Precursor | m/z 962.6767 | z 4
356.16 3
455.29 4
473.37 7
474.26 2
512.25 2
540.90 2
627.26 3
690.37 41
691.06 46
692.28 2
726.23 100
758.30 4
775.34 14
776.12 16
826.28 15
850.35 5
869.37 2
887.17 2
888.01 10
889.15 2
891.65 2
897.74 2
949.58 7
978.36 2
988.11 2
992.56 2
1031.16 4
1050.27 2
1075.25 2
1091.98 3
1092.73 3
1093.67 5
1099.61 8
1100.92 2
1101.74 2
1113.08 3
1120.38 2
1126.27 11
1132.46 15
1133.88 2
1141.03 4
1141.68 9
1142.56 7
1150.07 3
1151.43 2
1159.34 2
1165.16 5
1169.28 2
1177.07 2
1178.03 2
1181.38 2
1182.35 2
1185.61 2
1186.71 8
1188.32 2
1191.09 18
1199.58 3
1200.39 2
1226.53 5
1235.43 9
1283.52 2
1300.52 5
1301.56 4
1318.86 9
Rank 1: [+42.0106]-ALEVGDMEDGQLS[+79.9663]DS[+79.9663]DSDMTVAPSDRPLQLPK[+229.1629]
Est. probability: 80%
Runners-up: [+42.0106]-ALEVGDMEDGQLS[+79.9663]DSDS[+79.9663]DMTVAPSDRPLQLPK[+229.1629] [15%]
Protein match: Phosphorylated adapter RNA export protein (PHAX, Q9H814) | Residues: 2-33 | Taxon: Homo sapiens | Observed mass: 3846.678 Da
Identified fragments, assuming the first: {"356.16": "b3", "455.29": "b4", "473.37": "y2", "474.26": "y2 13C", "540.90": "y7²⁺", "627.26": "b6", "690.37": "y10²⁺", "726.23": "y11²⁺", "758.30": "b7", "775.34": "y12²⁺", "826.28": "y13²⁺ or b15-H3PO4²⁺", "888.01": "y21³⁺", "891.65": "y14²⁺", "1141.03": "b20-H2O²⁺", "1150.07": "b20²⁺", "1191.09": "y19²⁺", "1199.58": "b21²⁺", "1235.43": "b22²⁺", "1300.52": "b12", "1301.56": "b12 13C"}

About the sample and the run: The sample was taken from Homo sapiens. Recorded for this sample: strain: HEK293T; material: cells; extract: phosphopeptide enrichment (Fe-NTA); fraction: 3. Digestion protease: trypsin. MS instrument: Orbitrap Fusion Lumos | fragmentation: CID. The fragment scans are low resolution (about ±0.5 m/z).